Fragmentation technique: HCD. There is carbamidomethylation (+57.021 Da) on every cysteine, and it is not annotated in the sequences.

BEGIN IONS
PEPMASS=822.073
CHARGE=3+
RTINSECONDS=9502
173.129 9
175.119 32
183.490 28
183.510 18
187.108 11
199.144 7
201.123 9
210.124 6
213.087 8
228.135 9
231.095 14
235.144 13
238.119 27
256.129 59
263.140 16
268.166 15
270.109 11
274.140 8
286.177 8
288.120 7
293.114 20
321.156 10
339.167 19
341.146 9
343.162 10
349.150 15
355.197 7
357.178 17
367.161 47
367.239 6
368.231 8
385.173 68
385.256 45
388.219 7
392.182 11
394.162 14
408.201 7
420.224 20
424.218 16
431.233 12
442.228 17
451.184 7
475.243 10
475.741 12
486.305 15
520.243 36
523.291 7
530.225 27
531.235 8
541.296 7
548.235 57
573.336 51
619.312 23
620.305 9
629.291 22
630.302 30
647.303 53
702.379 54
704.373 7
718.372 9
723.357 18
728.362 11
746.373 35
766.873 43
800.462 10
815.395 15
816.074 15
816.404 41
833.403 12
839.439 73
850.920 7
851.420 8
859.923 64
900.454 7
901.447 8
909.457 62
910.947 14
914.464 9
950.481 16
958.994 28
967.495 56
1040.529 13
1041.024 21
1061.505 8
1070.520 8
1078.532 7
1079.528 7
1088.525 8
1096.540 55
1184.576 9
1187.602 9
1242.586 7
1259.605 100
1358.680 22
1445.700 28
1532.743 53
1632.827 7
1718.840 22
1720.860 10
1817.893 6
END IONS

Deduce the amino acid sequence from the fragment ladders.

The neutral mass calculated from the precursor m/z 822.073 and charge 3+ is 2463.197 Da.

y series, read from the C-terminus, beginning at water plus a proton (19.018):
y1 175.119: +156.101 = R
y3 385.256: +210.137 = a gap (could be L/I + P, in either order)
y4 486.305: +101.049 = T
y5 573.336: +87.031 = S
y6 702.379: +129.043 = E
y7 839.439: +137.060 = H
y8 967.495: +128.056 = Q
y9 1096.540: +129.045 = E
y10 1259.605: +163.065 = Y
y11 1358.680: +99.075 = V
y12 1445.700: +87.020 = S
y13 1532.743: +87.043 = S
y? 1718.840: +186.097 = a gap (could be W, or S + V, in either order)
y? 1817.893: +99.053 = V
Last y -> MH+ (whole peptide): 646.31 = a stretch that the mass alone does not identify

b ions in order from the N-terminus, measured from a proton (1.007):
b? 256.129: +255.122 = a stretch that the mass alone does not identify
b? 385.173: +129.044 = E
b? 548.235: +163.062 = Y
b? 647.303: +99.068 = V
b? 746.373: +99.070 = V
b? 833.403: +87.030 = S

From b 833.403, y 1532.743 and the neutral mass: 99.07 = V

Sequence with mass gaps: {255.122}EYVVSVSSVYEQHEST{210.137}R.

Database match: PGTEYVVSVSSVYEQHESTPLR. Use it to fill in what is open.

- PGT: calculated 255.122, observed 255.122
- PL: calculated 210.137, observed 210.137
The peptide's calculated mass is 2463.192 Da.

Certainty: confident
Marked peaks: y1 = 175.119 | VS internal = 187.108 | VV internal = 199.144 | a3 = 228.135 | y4-NH3^2+ = 235.144 | b3-H2O = 238.119 | b3 = 256.129 | YV internal = 263.140 | VVS-H2O internal = 268.166 | GTE-H2O internal = 270.109 | SVS internal = 274.140 | VVS internal = 286.177 | GTE internal = 288.120 | EY internal = 293.114 | a4 = 357.178 | b4-H2O = 367.161 | y3-NH3 = 368.231 | b4 = 385.173 | y3 = 385.256 | EYV internal = 392.182 | TEY internal = 394.162 | y7^2+ = 420.224 | GTEY internal = 451.184 | y8-H2O^2+ = 475.243 | y8-NH3^2+ = 475.741 | y4 = 486.305 | a5 = 520.243 | b5-H2O = 530.225 | b5 = 548.235 | y5 = 573.336 | a6 = 619.312 | b6-H2O = 629.291 | y10^2+ = 630.302 | b6 = 647.303 | y6 = 702.379 | y12^2+ = 723.357 | b7-H2O = 728.362 | b7 = 746.373 | y13^2+ = 766.873 | b8-H2O = 815.395 | p-H2O^3+ = 816.074 | y14^2+ = 816.404 | b8 = 833.403 | y7 = 839.439 | y15-H2O^2+ = 850.920 | y15-H2O^2+ 13C = 851.420 | y15^2+ = 859.923 | y16-H2O^2+ = 900.454 | y16^2+ = 909.457 | b9-H2O = 914.464 | y17^2+ = 958.994 | y8 = 967.495 | y18^2+ = 1040.529 | y18^2+ 13C = 1041.024 | y9-H2O = 1078.532 | y9-H2O 13C = 1079.528 | b11-H2O = 1088.525 | y9 = 1096.540 | b12-H2O = 1187.602 | y10-NH3 = 1242.586 | y10 = 1259.605 | y11 = 1358.680 | y12 = 1445.700 | y13 = 1532.743 | y15 = 1718.840 | y16 = 1817.893